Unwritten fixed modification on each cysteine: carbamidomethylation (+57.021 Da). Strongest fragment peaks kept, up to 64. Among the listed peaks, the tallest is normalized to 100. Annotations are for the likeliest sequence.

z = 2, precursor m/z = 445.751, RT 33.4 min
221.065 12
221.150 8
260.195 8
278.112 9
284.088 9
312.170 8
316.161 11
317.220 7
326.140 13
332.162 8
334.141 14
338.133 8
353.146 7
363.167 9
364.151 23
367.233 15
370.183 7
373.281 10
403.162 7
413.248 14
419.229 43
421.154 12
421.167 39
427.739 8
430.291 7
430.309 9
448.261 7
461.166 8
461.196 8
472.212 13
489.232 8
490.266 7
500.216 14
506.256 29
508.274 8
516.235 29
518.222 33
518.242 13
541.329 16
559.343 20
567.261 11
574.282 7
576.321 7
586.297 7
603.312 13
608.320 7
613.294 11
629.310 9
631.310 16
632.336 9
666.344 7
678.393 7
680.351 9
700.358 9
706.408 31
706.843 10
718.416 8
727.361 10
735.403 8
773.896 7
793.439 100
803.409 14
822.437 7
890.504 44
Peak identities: 260.195 (y2), 332.162 (b3), 334.141 (internal FAD), 373.281 (y3), 421.167 (internal SFAD), 500.216 (b5-H2O), 518.222 (b5), 541.329 (y5-H2O), 559.343 (y5), 603.312 (a6), 613.294 (b6-H2O), 631.310 (b6), 706.408 (y6), 793.439 (y7)
Ranking:
- PSFADIIK | 55%
- PSFEGIIK | 15%
- other | 30%
Another sequence also explains some of the peaks.
Measured neutral mass: 889.487 Da

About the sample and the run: The sample originates from Caulobacter vibrioides NA1000. Proteins were digested with trypsin. Instrument for these spectra: timsTOF Pro.